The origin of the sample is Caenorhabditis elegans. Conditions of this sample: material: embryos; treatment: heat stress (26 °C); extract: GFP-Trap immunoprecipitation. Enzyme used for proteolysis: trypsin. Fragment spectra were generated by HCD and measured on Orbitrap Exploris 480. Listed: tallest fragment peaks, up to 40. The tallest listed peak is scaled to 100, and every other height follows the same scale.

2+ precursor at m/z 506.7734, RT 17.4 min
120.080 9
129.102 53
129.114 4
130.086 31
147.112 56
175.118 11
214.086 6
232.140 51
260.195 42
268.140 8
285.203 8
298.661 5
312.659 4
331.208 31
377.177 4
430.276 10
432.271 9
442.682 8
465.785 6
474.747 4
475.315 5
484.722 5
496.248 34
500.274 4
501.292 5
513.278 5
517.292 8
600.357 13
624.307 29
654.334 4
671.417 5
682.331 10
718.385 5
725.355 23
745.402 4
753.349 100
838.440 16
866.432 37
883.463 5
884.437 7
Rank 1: [Glu->pyro-Glu]-ERLDQELK
Confidence in the match: low, 40%
Neutral mass: 1011.532 Da
Peak labels: 147.112 y1; 260.195 y2; 517.292 y4; 745.402 y6; 268.140 b2; 496.248 b4; 624.307 b5; 312.659 b5²⁺; 753.349 b6; 377.177 b6²⁺; 866.432 b7; 129.102 y1-H2O; 130.086 y1-NH3; 500.274 y4-NH3; 725.355 a6; 838.440 a7; 513.278 int(RLDQ); 129.114 immonium R